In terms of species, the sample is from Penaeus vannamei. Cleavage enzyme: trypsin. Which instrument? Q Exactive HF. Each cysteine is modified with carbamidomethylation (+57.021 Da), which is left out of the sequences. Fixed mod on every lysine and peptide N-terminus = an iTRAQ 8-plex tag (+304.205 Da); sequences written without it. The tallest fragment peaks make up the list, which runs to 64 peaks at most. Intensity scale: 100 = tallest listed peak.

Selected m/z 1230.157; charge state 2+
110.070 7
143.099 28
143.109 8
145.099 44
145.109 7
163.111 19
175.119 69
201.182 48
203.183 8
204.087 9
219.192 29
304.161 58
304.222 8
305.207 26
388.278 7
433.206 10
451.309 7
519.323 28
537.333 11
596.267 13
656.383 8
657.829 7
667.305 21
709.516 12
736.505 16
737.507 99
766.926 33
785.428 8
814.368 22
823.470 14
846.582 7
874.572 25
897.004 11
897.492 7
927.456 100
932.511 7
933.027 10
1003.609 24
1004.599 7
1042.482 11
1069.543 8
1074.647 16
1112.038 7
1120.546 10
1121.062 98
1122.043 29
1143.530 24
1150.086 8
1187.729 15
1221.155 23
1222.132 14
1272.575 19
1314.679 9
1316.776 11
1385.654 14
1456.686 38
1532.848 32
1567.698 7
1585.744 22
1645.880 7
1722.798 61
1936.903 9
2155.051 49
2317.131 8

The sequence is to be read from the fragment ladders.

The precursor is at m/z 1230.157, its charge is 2+, and its neutral mass is 2458.299 Da.

Beginning at water plus a proton (19.018), read the y ions from the C-terminus:
y1 175.119: +156.101 = R
y2 304.161: +129.042 = E
y3 433.206: +129.045 = E
y4 596.267: +163.061 = Y
y5 667.305: +71.038 = A
y6 814.368: +147.063 = F
y7 927.456: +113.088 = L/I
y8 1042.482: +115.026 = D
y9 1143.530: +101.048 = T
y10 1272.575: +129.045 = E
y11 1385.654: +113.079 = L/I
y12 1456.686: +71.032 = A
y13 1585.744: +129.058 = E
y14 1722.798: +137.054 = H
What is left from the last y ion to MH+: 736.51 = K(+304.21) with the terminal +304.21

With a proton (1.007) as the starting point, the b ladder from the N-terminus reads:
b1 737.507: +736.500 = K(+304.21) with the terminal +304.21
b2 874.572: +137.065 = H
b3 1003.609: +129.037 = E
b4 1074.647: +71.038 = A
b5 1187.729: +113.082 = L/I
b6 1316.776: +129.047 = E
b8 1532.848: +216.072 = tentatively D + T, or E + S, order unknown

The peptide comes out as KHEAIETDIFAYEER, calculated mass 2458.295 Da. The ladders do not distinguish L from I.

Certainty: 99%
Peak assignments: [(927.46, "y7"), (737.51, "b1"), (175.12, "y1"), (1722.80, "y14"), (304.16, "y2"), (1456.69, "y12"), (766.93, "b8 2+"), (1532.85, "b8"), (874.57, "b2"), (1003.61, "b3"), (1143.53, "y9"), (1221.16, "parent-H2O 2+"), (1585.74, "y13"), (814.37, "y6"), (667.31, "y5"), (1272.58, "y10"), (1074.65, "b4"), (1187.73, "b5"), (1385.65, "y11"), (823.47, "b9 2+"), (596.27, "y4"), (709.52, "a1"), (1042.48, "y8"), (897.00, "b10 2+"), (1316.78, "b6"), (433.21, "y3"), (846.58, "a2"), (932.51, "b11 2+"), (110.07, "Imm-H")]